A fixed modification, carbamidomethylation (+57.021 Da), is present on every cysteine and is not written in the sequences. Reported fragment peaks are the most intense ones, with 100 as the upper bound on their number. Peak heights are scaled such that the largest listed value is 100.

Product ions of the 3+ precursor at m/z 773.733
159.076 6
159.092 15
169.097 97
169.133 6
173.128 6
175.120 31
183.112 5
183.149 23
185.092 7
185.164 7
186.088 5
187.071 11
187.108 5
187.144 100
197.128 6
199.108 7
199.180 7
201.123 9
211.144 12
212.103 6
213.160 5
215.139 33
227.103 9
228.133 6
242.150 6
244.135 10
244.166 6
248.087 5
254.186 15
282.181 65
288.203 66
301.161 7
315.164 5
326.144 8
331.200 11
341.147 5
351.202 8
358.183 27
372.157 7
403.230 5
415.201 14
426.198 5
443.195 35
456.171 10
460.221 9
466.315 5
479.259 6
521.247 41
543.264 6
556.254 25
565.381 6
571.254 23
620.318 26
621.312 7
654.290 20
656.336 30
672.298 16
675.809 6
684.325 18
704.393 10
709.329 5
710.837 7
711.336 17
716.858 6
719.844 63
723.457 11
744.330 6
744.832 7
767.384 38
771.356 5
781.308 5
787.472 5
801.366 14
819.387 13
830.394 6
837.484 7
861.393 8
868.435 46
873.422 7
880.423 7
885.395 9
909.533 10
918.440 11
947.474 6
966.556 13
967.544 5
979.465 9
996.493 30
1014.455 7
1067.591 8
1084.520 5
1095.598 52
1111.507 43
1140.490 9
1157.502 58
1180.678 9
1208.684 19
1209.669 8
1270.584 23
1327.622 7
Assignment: RPIVVTGWGELPENDPNNPSK - near certain
Calculated monoisotopic mass: 2318.1655 Da
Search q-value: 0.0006
Source protein: ALG-1 INteracting protein (ain-1, Q17740)
Precursor neutral mass: 2318.177 Da
Residues the ladder does not order: R1-V4, T6-G7, P16-N18, P19-K21
Fragment assignments:
159.092 imm. W
175.120 b3-H2O++
331.200 y3
466.315 b4
556.254 y10++
565.381 b5
656.336 y6
723.457 b7
771.356 y7
885.395 y8
909.533 b8
918.440 y17-H2O++
966.556 b9
1014.455 y9
1095.598 b10
1111.507 y10
1208.684 b11

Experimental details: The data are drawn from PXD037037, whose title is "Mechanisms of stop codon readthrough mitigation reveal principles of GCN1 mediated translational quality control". Organisms in this study: Caenorhabditis elegans and Homo sapiens. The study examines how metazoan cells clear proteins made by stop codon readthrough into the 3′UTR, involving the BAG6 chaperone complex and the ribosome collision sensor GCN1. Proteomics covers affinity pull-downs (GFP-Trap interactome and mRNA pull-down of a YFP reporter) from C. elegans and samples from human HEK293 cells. The protein sample was treated with trypsin for digestion. Spectra were recorded on Q Exactive HF using HCD fragmentation.